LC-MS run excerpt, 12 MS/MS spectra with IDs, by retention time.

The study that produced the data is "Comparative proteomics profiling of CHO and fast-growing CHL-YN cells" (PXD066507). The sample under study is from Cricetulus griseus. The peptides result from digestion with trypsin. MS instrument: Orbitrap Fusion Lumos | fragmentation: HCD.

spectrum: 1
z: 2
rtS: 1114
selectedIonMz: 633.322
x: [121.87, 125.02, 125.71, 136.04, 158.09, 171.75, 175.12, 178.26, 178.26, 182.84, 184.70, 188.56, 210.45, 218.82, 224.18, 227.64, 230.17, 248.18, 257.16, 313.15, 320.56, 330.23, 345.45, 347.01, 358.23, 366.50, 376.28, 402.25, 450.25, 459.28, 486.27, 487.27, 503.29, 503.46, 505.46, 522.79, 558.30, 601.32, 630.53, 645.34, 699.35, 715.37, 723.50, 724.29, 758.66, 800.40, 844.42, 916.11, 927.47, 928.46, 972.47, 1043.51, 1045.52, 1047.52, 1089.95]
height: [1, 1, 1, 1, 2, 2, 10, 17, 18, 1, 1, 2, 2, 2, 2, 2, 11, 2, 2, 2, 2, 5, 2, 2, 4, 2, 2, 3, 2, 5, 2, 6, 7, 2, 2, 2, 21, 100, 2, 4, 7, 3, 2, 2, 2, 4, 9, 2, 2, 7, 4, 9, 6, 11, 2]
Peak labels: 175.12 y1, 402.25 y3, 503.29 y4, 358.23 b1, 487.27 b2, 158.09 y1-17, 257.16 y2-17, 486.27 y4-17, 715.37 y6-64, 844.42 y7-64, 699.35 b4-64, 800.40 b5-64, 928.46 b6-64, 330.23 a1, 459.28 a2, 601.32 precursor-64^2, 230.17 cleaved tag
Candidate: (+229.16)-QEM(+15.99)ETQVR
Chance of being right: 90%
Alternatives: -
Modifications: a TMT 6/10/11-plex tag on the N-terminus and oxidation on M3
Share of listed intensity explained: 56%
Bonds covered: 5 of 7
Observed mass: 1264.629 Da
Residues whose order the peaks leave open: M3-E4, Q6-V7

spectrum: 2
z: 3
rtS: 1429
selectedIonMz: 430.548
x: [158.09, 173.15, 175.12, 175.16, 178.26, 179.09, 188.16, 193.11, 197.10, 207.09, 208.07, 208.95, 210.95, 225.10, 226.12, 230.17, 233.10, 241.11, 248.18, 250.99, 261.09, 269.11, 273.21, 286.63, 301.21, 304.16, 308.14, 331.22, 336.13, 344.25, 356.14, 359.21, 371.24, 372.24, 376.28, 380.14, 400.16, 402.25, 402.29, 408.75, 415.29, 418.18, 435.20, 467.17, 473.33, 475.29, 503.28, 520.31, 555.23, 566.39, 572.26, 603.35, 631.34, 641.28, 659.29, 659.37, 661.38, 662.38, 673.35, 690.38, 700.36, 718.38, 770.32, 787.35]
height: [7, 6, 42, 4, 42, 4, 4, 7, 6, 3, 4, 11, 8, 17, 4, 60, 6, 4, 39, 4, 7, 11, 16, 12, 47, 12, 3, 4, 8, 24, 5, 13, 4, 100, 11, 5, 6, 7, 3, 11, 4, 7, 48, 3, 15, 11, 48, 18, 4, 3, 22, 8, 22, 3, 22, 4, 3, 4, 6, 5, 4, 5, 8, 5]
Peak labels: 175.12 y1, 304.16 y2, 435.20 y3, 572.26 y4, 286.63 y4^2, 659.29 y5, 787.35 y6, 301.21 b1, 372.24 b2, 503.28 b3, 631.34 b4, 718.38 b5, 158.09 y1-17, 418.18 y3-17, 555.23 y4-17, 641.28 y5-18, 770.32 y6-17, 700.36 b5-18, 273.21 a1, 344.25 a2, 475.29 a3, 603.35 a4, 690.38 a5, 197.10 internal SH-28, 207.09 internal SH-18, 225.10 internal SH, 233.10 internal ME-28, 241.11 internal HM-28, 261.09 internal ME, 269.11 internal HM, 356.14 internal SHM, 230.17 cleaved tag
Candidate: (+229.16)-AAMQSHMER
Chance of being right: 99%
Alternatives: -
Modifications: a TMT 6/10/11-plex tag on the N-terminus
Share of listed intensity explained: 69%
Bonds covered: 8 of 8
Observed mass: 1288.622 Da
Residues whose order the peaks leave open: none

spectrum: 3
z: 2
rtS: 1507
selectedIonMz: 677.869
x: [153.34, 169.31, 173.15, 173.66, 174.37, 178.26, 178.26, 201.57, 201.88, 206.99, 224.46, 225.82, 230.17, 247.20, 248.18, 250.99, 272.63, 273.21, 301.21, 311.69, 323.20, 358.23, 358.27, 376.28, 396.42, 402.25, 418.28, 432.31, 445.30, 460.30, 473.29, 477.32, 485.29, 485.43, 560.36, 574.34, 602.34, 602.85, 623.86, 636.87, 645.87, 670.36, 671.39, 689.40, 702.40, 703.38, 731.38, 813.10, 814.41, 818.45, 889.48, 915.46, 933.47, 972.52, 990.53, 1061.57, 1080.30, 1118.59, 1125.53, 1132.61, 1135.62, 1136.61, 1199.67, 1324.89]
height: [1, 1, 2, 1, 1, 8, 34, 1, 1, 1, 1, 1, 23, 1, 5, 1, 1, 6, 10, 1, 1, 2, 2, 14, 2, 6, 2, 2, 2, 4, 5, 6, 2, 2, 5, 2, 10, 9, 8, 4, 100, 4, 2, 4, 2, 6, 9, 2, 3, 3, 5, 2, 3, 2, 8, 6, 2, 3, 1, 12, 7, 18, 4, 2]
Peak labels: 376.28 y1, 477.32 y2, 301.21 b1, 402.25 b2, 473.29 b3, 602.34 b4, 731.38 b5, 358.27 y1-18, 460.30 y2-17, 560.36 y3-64, 689.40 y4-64, 818.45 y5-64, 889.48 y6-64, 990.53 y7-64, 814.41 b6-64, 915.46 b7-64, 273.21 a1, 445.30 a3, 574.34 a4, 703.38 a5, 645.87 precursor-64^2, 230.17 cleaved tag
Candidate: (+229.16)-ATAEEM(+15.99)TK(+229.16)
Chance of being right: 99%
Alternatives: -
Modifications: a TMT 6/10/11-plex tag on the N-terminus, oxidation on M6 and a TMT 6/10/11-plex tag on K8
Share of listed intensity explained: 58%
Bonds covered: 7 of 7
Observed mass: 1353.723 Da
Residues whose order the peaks leave open: none

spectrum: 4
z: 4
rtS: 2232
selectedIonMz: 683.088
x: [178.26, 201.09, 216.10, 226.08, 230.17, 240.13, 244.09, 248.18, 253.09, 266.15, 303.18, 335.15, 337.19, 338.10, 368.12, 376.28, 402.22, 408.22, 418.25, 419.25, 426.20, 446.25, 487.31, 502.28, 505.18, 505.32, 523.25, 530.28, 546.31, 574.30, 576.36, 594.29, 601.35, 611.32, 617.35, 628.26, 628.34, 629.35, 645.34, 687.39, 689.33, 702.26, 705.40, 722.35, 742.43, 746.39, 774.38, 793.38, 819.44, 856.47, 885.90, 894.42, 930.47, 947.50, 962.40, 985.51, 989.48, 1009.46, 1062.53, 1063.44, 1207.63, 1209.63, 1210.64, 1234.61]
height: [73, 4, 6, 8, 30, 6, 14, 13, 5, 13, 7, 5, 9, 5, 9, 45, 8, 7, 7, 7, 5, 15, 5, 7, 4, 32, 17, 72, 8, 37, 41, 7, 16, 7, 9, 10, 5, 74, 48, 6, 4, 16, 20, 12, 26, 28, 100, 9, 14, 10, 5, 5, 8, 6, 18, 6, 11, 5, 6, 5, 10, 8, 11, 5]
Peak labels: 376.28 y1, 505.32 y2, 576.36 y3, 705.40 y4, 819.44 y5, 947.50 y6, 1062.53 y7, 1234.61 y9, 446.25 b2, 574.30 b3, 645.34 b4, 774.38 b5, 487.31 y2-18, 687.39 y4-18, 930.47 y6-17, 523.25 y7-17^2, 418.25 a2, 546.31 a3, 617.35 a4, 746.39 a5, 240.13 internal PAA, 266.15 internal PPA, 337.19 internal PPAA, 408.22 internal PPAAA, 426.20 internal QAEP, 230.17 cleaved tag
Candidate: (+229.16)-SEQAEPPAAADAQATDQNEAEK(+229.16)
Chance of being right: 99%
Alternatives: -
Modifications: a TMT 6/10/11-plex tag on the N-terminus and a TMT 6/10/11-plex tag on K22
Share of listed intensity explained: 50%
Bonds covered: 12 of 21
Observed mass: 2728.323 Da
Residues whose order the peaks leave open: S1-E2, P6-Q13, A14-T15

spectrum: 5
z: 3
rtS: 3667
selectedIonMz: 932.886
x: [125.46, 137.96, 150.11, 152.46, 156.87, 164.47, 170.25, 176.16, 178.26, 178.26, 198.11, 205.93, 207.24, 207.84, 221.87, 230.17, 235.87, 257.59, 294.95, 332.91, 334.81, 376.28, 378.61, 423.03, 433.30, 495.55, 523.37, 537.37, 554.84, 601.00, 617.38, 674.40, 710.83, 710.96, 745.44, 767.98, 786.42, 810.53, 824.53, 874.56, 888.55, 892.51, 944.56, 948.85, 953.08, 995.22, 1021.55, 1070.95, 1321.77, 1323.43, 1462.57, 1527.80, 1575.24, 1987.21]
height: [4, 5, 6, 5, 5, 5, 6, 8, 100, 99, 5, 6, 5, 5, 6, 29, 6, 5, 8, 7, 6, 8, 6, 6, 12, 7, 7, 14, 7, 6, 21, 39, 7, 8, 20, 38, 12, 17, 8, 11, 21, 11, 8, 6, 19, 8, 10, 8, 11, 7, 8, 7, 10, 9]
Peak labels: 376.28 y1, 433.30 y2, 617.38 y4, 674.40 y5, 745.44 y6, 892.51 y7, 1021.55 y8, 537.37 b3^2, 710.96 b6^2, 767.98 b7^2, 824.53 b8^2, 888.55 b9^2, 953.08 b10^2, 944.56 b10-17^2, 230.17 cleaved tag
Candidate: (+229.16)-K(+229.16)K(+229.16)ELFSNLQEFAGPSGK(+229.16)
Chance of being right: 99%
Alternatives: -
Modifications: a TMT 6/10/11-plex tag on the N-terminus, a TMT 6/10/11-plex tag on K1, a TMT 6/10/11-plex tag on K2 and a TMT 6/10/11-plex tag on K17
Share of listed intensity explained: 36%
Bonds covered: 11 of 16
Observed mass: 2795.636 Da
Residues whose order the peaks leave open: K1-E3, L4-S6, P14-S15

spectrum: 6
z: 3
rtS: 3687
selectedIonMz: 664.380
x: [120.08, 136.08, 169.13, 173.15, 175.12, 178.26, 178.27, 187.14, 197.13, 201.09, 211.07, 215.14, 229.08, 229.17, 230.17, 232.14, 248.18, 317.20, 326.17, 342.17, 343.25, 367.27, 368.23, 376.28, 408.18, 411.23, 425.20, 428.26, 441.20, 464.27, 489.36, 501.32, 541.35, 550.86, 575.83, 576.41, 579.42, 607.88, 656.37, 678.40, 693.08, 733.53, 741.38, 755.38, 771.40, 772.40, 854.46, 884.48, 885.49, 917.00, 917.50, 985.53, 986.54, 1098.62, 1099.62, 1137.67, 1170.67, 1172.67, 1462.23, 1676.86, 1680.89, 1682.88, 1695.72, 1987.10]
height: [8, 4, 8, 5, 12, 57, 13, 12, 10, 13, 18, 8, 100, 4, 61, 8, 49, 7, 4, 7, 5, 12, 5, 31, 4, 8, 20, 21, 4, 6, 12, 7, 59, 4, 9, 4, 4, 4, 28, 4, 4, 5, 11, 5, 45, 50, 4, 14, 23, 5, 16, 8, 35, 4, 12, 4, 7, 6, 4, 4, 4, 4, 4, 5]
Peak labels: 376.28 y1, 733.53 y2, 367.27 y2^2, 1137.67 y6, 317.20 b1, 464.27 b2, 741.38 b4, 854.46 b5, 120.08 F immonium, 136.08 Y immonium, 230.17 cleaved tag
Candidate: (+229.16)-SFYNLMTGDK(+229.16)K(+229.16)
Chance of being right: 90%
Alternatives: -
Modifications: a TMT 6/10/11-plex tag on the N-terminus, a TMT 6/10/11-plex tag on K10 and a TMT 6/10/11-plex tag on K11
Share of listed intensity explained: 16%
Bonds covered: 6 of 10
Observed mass: 1990.118 Da
Residues whose order the peaks leave open: Y3-N4, M6-D9

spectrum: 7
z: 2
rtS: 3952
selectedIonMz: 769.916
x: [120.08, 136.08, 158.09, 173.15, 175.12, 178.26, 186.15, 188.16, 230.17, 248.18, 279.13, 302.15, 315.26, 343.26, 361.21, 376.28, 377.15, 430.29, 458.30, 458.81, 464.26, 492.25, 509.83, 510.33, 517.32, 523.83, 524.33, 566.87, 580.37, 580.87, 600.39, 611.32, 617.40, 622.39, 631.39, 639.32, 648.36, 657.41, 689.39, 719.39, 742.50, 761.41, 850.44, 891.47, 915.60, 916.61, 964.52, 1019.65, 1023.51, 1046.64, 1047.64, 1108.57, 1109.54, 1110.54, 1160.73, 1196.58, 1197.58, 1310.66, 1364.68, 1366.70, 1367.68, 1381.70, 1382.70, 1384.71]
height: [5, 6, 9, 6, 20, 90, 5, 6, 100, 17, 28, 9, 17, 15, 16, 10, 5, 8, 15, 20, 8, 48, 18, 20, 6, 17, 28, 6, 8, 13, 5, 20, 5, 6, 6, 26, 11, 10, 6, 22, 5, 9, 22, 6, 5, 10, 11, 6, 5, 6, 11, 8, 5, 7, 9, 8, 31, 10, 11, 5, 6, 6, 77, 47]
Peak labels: 175.12 y1, 689.39 y7, 891.47 y9, 1109.54 y11, 1196.58 y12, 343.26 b1, 430.29 b2, 517.32 b3, 648.36 b4, 719.39 b5, 850.44 b6, 158.09 y1-17, 302.15 y3-17, 315.26 a1, 230.17 cleaved tag
Candidate: (+229.16)-LSSMAMISGLSGR
Chance of being right: 99%
Alternatives: -
Modifications: a TMT 6/10/11-plex tag on the N-terminus
Share of listed intensity explained: 26%
Bonds covered: 7 of 12
Observed mass: 1537.817 Da
Residues whose order the peaks leave open: I7-G12

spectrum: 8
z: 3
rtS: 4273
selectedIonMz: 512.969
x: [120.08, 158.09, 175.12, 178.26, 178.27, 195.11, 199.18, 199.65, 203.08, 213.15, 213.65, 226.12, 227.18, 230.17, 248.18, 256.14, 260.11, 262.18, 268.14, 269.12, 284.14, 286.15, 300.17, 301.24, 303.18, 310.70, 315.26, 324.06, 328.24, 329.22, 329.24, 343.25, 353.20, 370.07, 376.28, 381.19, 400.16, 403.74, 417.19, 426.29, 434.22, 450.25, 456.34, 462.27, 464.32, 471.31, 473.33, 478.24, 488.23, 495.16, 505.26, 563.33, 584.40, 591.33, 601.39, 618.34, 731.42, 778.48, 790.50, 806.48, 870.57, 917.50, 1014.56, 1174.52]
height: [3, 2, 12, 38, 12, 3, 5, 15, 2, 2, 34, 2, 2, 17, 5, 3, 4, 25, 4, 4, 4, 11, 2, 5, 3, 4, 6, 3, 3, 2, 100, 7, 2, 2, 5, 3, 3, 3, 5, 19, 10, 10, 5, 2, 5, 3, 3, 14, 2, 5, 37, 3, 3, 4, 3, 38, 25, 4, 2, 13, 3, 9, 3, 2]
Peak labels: 175.12 y1, 303.18 y2, 434.22 y3, 505.26 y4, 618.34 y5, 731.42 y6, 917.50 y7, 1014.56 y8, 329.24 b1, 426.29 b2, 806.48 b5, 158.09 y1-17, 286.15 y2-17, 417.19 y3-17, 488.23 y4-17, 301.24 a1, 778.48 a5, 195.11 internal PP, 199.18 internal LI-28, 203.08 internal AM, 227.18 internal LI, 256.14 internal PW-28, 260.11 internal MQ, 284.14 internal PW, 300.17 internal WL, 381.19 internal PPW, 478.24 internal PPPW, 591.33 internal PPPWL, 230.17 cleaved tag
Candidate: (+229.16)-VPPPWLIAMQR
Chance of being right: 99%
Alternatives: -
Modifications: a TMT 6/10/11-plex tag on the N-terminus
Share of listed intensity explained: 61%
Bonds covered: 10 of 10
Observed mass: 1535.885 Da
Residues whose order the peaks leave open: none

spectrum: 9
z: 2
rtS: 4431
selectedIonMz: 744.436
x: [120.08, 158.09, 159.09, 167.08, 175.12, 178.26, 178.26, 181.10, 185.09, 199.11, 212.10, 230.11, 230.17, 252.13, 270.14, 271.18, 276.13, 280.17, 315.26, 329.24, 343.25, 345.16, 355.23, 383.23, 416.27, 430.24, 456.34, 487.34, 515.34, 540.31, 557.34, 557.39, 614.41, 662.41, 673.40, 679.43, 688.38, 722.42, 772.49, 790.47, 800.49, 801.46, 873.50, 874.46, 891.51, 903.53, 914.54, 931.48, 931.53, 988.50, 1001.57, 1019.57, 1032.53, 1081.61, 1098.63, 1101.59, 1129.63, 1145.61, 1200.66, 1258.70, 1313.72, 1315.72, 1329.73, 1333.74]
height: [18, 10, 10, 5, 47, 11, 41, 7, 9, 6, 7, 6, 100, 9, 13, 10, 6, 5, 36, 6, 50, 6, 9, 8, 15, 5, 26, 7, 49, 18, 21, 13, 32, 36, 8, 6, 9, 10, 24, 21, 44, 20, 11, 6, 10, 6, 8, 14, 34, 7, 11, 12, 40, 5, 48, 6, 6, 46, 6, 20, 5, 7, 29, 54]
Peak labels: 175.12 y1, 557.34 y5, 688.38 y6, 874.46 y7, 931.48 y8, 1032.53 y9, 1145.61 y10, 343.25 b1, 456.34 b2, 557.39 b3, 614.41 b4, 800.49 b5, 931.53 b6, 1129.63 b8, 1200.66 b9, 158.09 y1-17, 271.18 y2-17, 540.31 y5-17, 315.26 a1, 772.49 a5, 903.53 a6, 181.10 internal PT-18, 199.11 internal PT, 252.13 internal PTA-18, 270.14 internal PTA, 345.16 internal TGW, 383.23 internal PTAI, 159.09 W immonium, 230.17 cleaved tag
Candidate: (+229.16)-LLTGWMPTAIR
Chance of being right: 99%
Alternatives: -
Modifications: a TMT 6/10/11-plex tag on the N-terminus
Share of listed intensity explained: 55%
Bonds covered: 9 of 10
Observed mass: 1486.857 Da
Residues whose order the peaks leave open: P7-T8

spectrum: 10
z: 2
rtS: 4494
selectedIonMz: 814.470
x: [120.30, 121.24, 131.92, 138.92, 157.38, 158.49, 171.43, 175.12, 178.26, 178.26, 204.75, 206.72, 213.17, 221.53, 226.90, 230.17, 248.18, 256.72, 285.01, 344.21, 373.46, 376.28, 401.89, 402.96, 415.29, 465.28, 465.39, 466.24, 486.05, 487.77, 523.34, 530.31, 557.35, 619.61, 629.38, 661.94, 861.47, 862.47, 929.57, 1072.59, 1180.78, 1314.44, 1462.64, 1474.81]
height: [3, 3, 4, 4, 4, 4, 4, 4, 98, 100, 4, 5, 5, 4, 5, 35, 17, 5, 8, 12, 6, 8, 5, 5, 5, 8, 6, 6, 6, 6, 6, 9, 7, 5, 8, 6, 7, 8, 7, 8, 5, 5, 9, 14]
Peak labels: 376.28 y1, 523.34 y2, 344.21 b1, 530.31 b3, 629.38 b4, 861.47 b6, 415.29 a2, 230.17 cleaved tag
Candidate: (+229.16)-NVSVMTMIFK(+229.16)
Chance of being right: 90%
Alternatives: -
Modifications: a TMT 6/10/11-plex tag on the N-terminus and a TMT 6/10/11-plex tag on K10
Share of listed intensity explained: 18%
Bonds covered: 6 of 9
Observed mass: 1626.925 Da
Residues whose order the peaks leave open: V2-S3, M5-T6, M7-I8

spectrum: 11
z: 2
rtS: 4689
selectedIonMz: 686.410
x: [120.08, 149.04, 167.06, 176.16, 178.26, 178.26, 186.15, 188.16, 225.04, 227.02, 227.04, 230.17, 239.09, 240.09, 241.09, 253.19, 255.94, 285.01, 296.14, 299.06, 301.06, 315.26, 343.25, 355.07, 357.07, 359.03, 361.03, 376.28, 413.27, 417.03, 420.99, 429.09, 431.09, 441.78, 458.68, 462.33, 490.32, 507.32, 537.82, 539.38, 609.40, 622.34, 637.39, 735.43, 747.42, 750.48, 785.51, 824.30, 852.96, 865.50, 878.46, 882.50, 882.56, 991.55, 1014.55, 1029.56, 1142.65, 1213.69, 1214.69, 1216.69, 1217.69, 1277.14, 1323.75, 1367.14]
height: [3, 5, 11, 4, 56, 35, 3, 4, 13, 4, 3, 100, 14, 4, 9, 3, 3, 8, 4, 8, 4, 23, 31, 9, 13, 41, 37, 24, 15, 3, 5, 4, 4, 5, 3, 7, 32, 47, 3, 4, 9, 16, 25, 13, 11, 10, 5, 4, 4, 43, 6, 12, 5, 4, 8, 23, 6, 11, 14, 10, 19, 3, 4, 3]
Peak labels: 376.28 y1, 507.32 y2, 622.34 y3, 735.43 y4, 882.50 y5, 1029.56 y6, 343.25 b1, 490.32 b2, 637.39 b3, 750.48 b4, 865.50 b5, 315.26 a1, 462.33 a2, 609.40 a3, 120.08 F immonium, 230.17 cleaved tag
Candidate: (+229.16)-LFFLDMK(+229.16)
Chance of being right: 99%
Alternatives: -
Modifications: a TMT 6/10/11-plex tag on the N-terminus and a TMT 6/10/11-plex tag on K7
Share of listed intensity explained: 48%
Bonds covered: 6 of 6
Observed mass: 1370.805 Da
Residues whose order the peaks leave open: none

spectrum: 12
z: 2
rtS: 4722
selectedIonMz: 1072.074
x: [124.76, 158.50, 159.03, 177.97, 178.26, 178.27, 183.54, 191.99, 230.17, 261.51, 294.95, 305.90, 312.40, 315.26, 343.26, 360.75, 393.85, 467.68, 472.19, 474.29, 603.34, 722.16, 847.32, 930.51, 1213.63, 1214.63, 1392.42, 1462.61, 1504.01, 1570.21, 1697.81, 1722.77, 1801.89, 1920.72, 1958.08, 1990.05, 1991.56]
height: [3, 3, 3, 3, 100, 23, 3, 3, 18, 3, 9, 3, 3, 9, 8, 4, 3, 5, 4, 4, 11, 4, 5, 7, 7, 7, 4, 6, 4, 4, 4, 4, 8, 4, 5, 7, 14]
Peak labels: 1213.63 y11, 343.26 b1, 474.29 b2, 603.34 b3, 930.51 b6, 315.26 a1, 230.17 cleaved tag, 1214.63 y11 iso1
Candidate: (+229.16)-IMEVIDAITTTAQSHQR
Chance of being right: 90%
Alternatives: -
Modifications: a TMT 6/10/11-plex tag on the N-terminus
Share of listed intensity explained: 22%
Bonds covered: 4 of 16
Observed mass: 2142.133 Da
Residues whose order the peaks leave open: V4-D6, A7-R17